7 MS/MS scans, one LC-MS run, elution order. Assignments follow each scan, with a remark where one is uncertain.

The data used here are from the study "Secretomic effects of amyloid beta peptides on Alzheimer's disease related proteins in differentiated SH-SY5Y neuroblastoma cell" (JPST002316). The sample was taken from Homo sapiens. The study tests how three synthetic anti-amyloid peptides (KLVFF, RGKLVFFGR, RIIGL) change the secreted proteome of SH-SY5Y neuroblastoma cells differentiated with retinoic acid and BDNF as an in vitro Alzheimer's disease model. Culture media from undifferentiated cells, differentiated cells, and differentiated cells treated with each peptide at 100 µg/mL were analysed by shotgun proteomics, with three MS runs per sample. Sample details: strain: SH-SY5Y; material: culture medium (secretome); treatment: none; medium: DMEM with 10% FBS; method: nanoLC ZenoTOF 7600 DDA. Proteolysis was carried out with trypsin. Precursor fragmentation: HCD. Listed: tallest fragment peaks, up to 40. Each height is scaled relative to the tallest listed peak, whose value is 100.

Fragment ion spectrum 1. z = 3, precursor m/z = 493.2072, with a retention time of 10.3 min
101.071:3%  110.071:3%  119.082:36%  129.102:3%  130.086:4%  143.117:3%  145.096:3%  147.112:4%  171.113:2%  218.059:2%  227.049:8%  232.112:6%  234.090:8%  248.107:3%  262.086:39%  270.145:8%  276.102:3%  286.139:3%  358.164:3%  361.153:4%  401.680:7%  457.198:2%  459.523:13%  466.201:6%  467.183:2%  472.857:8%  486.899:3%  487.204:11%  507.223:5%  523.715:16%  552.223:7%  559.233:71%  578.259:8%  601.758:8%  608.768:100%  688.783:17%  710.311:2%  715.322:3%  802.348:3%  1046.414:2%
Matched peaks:
* 147.112 = y1+
* 507.223 = y4+
* 578.259 = y5+
* 715.322 = y6+
* 358.164 = y6++
* 802.348 = y7+
* 401.680 = y7++
* 466.201 = y8++
* 1046.414 = y9+
* 523.715 = y9++
* 559.233 = y10++
* 608.768 = y11++
* 688.783 = y12++
* 459.523 = y12+++
* 262.086 = b2+
* 361.153 = b3+
* 129.102 = y1-H2O+
* 130.086 = y1-NH3+
* 457.198 = y8-H2O++
* 234.090 = a2+
* 487.204 = parent-H2O+++
* 143.117 = int(VA-CO)
* 171.113 = int(VA)
* 286.139 = int(VAD)
* 110.071 = imm(H)
Candidate peptides:
#1 TC[+57.0215]VADESHAGC[+71.0371]EK | 0.70
Observed mass: 1476.600 Da

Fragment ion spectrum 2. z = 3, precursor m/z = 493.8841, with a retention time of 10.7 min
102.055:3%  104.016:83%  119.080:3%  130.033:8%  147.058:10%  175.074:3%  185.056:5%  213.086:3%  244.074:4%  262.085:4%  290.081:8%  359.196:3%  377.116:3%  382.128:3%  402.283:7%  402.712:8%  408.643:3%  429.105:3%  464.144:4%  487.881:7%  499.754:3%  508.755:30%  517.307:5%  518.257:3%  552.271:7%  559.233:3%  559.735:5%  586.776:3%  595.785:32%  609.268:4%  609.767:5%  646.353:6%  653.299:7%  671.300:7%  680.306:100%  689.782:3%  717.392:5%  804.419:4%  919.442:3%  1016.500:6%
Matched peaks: -
Candidate peptides: no reliable match
Observed mass: 1478.630 Da

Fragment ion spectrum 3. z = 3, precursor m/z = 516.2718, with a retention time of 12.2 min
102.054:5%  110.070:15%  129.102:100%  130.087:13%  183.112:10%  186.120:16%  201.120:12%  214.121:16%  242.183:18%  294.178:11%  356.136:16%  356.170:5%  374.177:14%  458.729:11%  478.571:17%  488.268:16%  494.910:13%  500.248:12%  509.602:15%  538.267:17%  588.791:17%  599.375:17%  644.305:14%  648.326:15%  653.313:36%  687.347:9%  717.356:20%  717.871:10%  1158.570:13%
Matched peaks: -
Candidate peptides: no peptide assigned
Observed mass: 1545.794 Da

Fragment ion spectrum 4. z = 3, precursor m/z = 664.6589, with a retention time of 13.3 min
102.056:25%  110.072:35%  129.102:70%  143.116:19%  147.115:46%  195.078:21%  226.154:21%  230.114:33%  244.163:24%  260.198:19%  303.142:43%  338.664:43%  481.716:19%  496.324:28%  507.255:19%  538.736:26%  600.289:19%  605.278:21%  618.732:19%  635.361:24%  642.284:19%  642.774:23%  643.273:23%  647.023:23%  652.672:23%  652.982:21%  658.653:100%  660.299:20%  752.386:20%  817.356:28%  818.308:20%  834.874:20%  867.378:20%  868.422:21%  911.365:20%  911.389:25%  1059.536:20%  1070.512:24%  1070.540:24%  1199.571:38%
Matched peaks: -
Candidate peptides: unassigned
Observed mass: 1990.955 Da

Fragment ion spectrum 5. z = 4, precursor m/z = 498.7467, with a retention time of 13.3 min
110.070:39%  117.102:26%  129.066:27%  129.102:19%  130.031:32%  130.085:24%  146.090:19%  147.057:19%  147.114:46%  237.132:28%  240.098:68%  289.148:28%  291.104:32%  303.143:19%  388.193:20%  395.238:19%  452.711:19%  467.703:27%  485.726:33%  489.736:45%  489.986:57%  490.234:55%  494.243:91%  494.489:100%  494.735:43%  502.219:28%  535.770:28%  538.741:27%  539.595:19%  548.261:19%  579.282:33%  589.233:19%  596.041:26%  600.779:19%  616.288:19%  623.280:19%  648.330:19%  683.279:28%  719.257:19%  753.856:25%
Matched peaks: -
Candidate peptides: no confident match
Observed mass: 1990.958 Da

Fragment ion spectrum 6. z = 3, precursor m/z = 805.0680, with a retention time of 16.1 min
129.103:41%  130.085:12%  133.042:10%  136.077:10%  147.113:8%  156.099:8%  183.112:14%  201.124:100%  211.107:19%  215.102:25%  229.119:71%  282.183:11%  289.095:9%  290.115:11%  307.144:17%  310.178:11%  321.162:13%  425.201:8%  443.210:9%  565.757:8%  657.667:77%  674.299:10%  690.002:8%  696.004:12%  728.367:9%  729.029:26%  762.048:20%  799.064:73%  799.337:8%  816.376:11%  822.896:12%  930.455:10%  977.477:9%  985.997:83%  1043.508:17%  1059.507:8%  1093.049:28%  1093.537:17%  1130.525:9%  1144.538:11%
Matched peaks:
* 147.113 = y1+
* 321.162 = y2+
* 816.376 = y6+
* 1144.538 = y9+
* 822.896 = y13++
* 985.997 = y16++
* 1043.508 = y17++
* 696.004 = y17+++
* 1093.049 = y18++
* 729.029 = y18+++
* 229.119 = b2+
* 443.210 = b4+
* 129.103 = y1-H2O+
* 130.085 = y1-NH3+
* 799.337 = y6-NH3+
* 977.477 = y16-NH3++
* 211.107 = b2-H2O+
* 310.178 = b3-H2O+
* 425.201 = b4-H2O+
* 201.124 = a2+
* 799.064 = parent-H2O+++
* 215.102 = int(VD)
* 133.042 = imm(C(cam))
* 136.077 = imm(Y)
Candidate peptides:
#1 EVVDPTKC[+57.0215]NLLAEKQYGFC[+71.0371]K | 0.40
Observed mass: 2412.182 Da

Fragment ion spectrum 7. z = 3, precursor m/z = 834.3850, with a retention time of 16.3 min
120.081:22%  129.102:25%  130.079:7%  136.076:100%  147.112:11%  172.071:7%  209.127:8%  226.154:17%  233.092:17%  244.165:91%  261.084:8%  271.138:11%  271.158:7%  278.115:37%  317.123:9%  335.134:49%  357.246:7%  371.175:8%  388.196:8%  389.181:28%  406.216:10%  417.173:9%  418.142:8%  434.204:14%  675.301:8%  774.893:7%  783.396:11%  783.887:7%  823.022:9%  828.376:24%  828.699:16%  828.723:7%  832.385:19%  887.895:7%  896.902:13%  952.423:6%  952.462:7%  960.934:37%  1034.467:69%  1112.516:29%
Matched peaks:
* 147.112 = y1+
* 244.165 = y2+
* 357.246 = y3+
* 832.385 = y14++
* 896.902 = y15++
* 960.934 = y16++
* 1034.467 = y17++
* 1112.516 = y19++
* 278.115 = b2+
* 335.134 = b3+
* 434.204 = b4+
* 129.102 = y1-H2O+
* 226.154 = y2-H2O+
* 887.895 = y15-H2O++
* 952.423 = y16-NH3++
* 261.084 = b2-NH3+
* 317.123 = b3-H2O+
* 417.173 = b4-NH3+
* 828.376 = parent-H2O+++
* 828.699 = parent-NH3+++
* 172.071 = int(NG)
* 271.138 = int(NGV)
* 418.142 = int(QEC[+57.0215])
* 120.081 = imm(F)
* 136.076 = imm(Y)
Candidate peptides:
#1 YNGVFQEC[+57.0215]C[+57.0215]QAEDKGAC[+71.0371]LLPK | 0.35
Observed mass: 2500.133 Da